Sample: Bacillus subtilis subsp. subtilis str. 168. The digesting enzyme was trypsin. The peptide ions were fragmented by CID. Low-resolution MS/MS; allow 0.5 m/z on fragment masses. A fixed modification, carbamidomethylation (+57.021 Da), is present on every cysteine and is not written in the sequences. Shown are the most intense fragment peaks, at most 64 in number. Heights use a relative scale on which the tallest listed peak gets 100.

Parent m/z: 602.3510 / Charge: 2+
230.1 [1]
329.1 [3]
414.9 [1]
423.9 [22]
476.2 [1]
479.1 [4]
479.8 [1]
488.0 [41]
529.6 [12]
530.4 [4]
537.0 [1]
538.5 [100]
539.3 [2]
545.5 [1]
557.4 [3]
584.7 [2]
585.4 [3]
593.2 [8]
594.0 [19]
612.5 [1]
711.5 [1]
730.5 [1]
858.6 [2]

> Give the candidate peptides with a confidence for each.
- NDVFVGRIRK: 0.99

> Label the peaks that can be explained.
329.1 b3, 488.0 y8++, 529.6 b9++, 557.4 b5-H2O, 593.2 prec-H2O++